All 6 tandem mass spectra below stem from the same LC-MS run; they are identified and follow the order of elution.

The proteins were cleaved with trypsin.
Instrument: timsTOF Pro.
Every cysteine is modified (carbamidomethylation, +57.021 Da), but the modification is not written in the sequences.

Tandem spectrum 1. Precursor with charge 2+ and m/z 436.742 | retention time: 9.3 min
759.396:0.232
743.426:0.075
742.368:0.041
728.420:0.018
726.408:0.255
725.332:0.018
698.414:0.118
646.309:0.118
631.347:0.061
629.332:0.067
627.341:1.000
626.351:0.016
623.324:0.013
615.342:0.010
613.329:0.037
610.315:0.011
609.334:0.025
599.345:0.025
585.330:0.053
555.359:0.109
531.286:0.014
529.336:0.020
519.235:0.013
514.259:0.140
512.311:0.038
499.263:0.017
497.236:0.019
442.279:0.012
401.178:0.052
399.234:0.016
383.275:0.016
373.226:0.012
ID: ILREDVQ (confidence 99%)
Fragment ions:
383.275: b3
399.234: internal-LRE
512.311: b4
514.259: internal-LRED
599.345: a5
609.334: b5-H2O
610.315: b5-NH3
627.341: b5
646.309: y5
698.414: a6
726.408: b6
742.368: y6-NH3
759.396: y6

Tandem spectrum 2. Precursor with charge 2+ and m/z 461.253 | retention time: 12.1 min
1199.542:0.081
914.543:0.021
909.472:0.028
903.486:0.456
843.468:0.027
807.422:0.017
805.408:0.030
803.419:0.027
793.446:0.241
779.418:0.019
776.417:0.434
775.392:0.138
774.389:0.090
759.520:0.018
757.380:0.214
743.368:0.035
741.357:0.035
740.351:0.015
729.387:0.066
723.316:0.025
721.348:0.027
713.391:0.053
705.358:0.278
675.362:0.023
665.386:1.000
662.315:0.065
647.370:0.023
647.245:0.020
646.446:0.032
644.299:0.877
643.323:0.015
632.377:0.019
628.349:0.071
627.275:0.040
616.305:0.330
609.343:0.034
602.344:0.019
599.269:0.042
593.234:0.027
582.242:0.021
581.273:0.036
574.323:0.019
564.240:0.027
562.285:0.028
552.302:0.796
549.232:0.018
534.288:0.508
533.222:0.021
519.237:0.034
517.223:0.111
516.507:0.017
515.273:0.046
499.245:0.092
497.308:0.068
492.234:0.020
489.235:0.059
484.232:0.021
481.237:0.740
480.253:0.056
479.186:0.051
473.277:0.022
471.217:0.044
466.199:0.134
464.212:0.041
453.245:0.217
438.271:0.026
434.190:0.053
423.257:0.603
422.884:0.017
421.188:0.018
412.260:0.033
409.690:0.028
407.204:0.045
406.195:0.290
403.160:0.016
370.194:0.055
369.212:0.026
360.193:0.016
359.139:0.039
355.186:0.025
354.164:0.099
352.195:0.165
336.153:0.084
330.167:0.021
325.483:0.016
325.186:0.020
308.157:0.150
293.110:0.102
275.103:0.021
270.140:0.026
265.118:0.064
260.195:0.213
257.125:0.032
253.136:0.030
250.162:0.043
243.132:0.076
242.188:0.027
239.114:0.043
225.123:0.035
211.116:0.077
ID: QQLEYLK (confidence 99%)
Fragment ions:
225.123: internal-LE-H2O
239.114: b2-H2O
242.188: y2-H2O
243.132: internal-LE
257.125: b2
260.195: y2
352.195: b3-H2O
406.195: internal-LEY
423.257: y3
481.237: b4-H2O
499.245: b4
534.288: y4-H2O
552.302: y4
644.299: b5-H2O
647.370: y5-H2O
662.315: b5
665.386: y5
757.380: b6-H2O
775.392: b6
776.417: y6-NH3
793.446: y6

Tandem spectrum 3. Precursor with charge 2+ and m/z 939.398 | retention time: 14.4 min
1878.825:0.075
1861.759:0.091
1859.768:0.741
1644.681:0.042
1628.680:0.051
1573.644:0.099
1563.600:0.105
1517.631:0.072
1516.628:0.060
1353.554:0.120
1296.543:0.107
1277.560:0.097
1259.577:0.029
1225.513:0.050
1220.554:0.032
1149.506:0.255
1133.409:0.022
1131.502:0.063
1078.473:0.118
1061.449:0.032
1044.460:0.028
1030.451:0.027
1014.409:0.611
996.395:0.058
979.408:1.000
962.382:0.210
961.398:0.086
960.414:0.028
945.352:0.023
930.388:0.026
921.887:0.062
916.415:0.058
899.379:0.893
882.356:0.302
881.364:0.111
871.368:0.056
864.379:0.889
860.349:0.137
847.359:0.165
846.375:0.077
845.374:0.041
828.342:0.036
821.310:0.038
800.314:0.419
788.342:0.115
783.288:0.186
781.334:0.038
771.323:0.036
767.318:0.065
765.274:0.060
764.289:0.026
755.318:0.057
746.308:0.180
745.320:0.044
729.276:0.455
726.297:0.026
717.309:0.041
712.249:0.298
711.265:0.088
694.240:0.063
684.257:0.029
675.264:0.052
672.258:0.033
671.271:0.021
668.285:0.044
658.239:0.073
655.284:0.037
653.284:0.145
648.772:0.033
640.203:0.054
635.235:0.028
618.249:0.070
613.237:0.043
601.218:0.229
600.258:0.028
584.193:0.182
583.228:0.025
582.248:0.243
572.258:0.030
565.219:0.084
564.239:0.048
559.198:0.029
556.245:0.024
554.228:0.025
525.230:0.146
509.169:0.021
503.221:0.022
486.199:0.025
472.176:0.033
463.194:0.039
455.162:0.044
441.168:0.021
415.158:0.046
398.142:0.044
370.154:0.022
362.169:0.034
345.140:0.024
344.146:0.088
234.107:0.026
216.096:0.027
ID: GGDNAGEGAAVDPNAGYGANT (confidence 99%)
Fragment ions:
216.096: y2-H2O
234.107: y2
345.140: y4-NH3
362.169: y4
415.158: b5
472.176: b6
503.221: internal-PNAGY
525.230: y5
564.239: y6-H2O
565.219: y6-NH3
582.248: y6
584.193: b7-NH3
601.218: b7
653.284: y7
658.239: b8
711.265: b9-H2O
712.249: b9-NH3
729.276: b9
767.318: y8
783.288: b10-NH3
800.314: b10
846.375: y9-H2O
847.359: y9-NH3
864.379: y9
881.364: b11-H2O
882.356: b11-NH3
899.379: b11
930.388: parent-H2O++
961.398: y10-H2O
962.382: y10-NH3
979.408: y10
996.395: b12-H2O
1014.409: b12
1061.449: y11-NH3
1078.473: y11
1131.502: y12-H2O
1149.506: y12
1220.554: y13
1225.513: b14
1277.560: y14
1296.543: b15
1353.554: b16
1516.628: b17
1517.631: y17-NH3
1573.644: b18
1644.681: b19

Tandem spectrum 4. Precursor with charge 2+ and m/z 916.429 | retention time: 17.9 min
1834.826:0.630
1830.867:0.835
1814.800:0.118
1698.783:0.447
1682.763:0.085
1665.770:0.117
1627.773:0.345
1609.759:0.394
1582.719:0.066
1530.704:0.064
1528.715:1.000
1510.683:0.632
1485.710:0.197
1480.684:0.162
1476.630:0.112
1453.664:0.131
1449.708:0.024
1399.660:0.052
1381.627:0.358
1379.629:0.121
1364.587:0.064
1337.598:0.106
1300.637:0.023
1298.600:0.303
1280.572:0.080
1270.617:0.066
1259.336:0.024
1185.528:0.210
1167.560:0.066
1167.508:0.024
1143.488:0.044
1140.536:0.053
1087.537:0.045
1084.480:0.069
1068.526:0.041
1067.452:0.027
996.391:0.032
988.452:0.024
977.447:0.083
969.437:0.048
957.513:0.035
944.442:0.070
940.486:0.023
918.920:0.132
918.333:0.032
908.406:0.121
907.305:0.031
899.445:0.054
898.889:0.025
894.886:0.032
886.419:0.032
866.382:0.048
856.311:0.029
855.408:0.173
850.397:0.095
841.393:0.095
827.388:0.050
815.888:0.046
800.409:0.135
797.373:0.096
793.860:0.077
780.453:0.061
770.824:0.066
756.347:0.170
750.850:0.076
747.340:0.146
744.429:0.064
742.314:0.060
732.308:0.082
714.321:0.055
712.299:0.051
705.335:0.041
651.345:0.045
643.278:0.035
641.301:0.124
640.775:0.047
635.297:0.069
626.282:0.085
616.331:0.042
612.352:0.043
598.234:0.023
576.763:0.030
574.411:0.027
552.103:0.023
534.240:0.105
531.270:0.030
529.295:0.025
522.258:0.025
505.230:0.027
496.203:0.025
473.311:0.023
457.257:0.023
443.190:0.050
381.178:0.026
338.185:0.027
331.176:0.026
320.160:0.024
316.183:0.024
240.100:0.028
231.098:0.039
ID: FAHSNGQLNDTLTEVAD (confidence 90%)
Fragment ions:
231.098: internal-TE
534.240: y5
641.301: b12-NH3++
742.314: b7
756.347: b14-NH3++
841.393: b16-NH3++
855.408: b8
969.437: b9
977.447: y9
1067.452: b10-NH3
1084.480: b10
1167.508: b11-H2O
1185.528: b11
1270.617: a12
1298.600: b12
1381.627: b13-H2O
1399.660: b13
1510.683: b14-H2O
1528.715: b14
1609.759: b15-H2O
1627.773: b15
1698.783: b16

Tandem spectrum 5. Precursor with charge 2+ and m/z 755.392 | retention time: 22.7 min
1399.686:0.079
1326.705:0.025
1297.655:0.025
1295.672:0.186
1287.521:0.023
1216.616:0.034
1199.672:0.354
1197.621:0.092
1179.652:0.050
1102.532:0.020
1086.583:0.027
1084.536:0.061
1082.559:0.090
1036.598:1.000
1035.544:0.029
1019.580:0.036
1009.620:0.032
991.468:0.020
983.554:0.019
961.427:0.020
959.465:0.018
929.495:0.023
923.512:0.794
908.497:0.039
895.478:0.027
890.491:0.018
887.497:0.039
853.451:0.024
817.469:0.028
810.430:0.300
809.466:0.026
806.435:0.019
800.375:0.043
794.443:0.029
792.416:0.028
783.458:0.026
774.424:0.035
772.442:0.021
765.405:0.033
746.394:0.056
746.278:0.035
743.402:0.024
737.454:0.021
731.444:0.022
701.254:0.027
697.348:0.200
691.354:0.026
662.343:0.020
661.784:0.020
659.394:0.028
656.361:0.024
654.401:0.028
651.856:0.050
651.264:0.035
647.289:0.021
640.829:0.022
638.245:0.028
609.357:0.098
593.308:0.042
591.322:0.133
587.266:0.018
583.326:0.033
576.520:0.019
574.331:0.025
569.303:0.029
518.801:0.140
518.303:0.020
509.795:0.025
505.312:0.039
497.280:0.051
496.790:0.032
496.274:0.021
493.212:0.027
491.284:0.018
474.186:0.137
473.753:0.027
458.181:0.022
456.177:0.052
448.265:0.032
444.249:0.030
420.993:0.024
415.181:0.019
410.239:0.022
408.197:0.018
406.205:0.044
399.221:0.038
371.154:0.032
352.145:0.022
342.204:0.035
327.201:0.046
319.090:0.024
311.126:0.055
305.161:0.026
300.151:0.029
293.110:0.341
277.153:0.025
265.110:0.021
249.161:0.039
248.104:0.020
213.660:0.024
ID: KPTTPGDILLYEY (confidence 99%)
Fragment ions:
277.153: internal-LY
293.110: y2-H2O
311.126: y2
327.201: b3
371.154: internal-TPGD
399.221: internal-GDIL
410.239: b4-H2O
456.177: y3-H2O
474.186: y3
496.274: internal-PGDIL
509.795: b10-H2O++
518.801: b10++
587.266: y4
591.322: b11-H2O++
609.357: internal-PGDILL
697.348: b7
746.394: parent-H2O++
792.416: b8-H2O
810.430: b8
923.512: b9
1019.580: b10-NH3
1036.598: b10
1199.672: b11

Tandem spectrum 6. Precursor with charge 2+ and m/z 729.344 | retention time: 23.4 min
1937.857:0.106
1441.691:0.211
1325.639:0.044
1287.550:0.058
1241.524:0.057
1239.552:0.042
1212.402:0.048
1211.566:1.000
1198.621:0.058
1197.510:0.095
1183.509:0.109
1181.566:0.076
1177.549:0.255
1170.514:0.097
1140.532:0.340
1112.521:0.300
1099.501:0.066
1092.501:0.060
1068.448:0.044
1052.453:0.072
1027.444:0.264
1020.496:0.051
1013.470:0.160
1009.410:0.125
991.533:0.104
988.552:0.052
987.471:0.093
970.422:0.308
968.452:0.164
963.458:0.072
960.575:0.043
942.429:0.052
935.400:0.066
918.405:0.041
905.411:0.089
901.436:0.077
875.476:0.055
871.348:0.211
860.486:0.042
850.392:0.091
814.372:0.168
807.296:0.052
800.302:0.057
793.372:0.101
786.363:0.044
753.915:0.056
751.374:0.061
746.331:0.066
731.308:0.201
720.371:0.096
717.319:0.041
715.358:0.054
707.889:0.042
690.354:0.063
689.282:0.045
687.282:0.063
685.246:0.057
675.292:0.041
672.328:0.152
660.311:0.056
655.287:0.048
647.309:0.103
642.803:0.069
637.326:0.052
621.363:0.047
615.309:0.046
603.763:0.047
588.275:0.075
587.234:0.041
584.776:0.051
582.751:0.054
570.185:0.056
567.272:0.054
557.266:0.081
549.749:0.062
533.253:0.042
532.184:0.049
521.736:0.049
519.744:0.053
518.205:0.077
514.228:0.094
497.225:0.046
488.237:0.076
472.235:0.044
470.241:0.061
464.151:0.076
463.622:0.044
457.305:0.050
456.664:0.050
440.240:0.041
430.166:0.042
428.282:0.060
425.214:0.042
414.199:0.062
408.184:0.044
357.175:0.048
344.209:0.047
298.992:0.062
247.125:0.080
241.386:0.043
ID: GLADDDHFVGLAID (confidence 99%)
Fragment ions:
247.125: y2
357.175: b4
514.228: b10++
587.234: b6
871.348: b8
942.429: a9
970.422: b9
1027.444: b10
1140.532: b11
1211.566: b12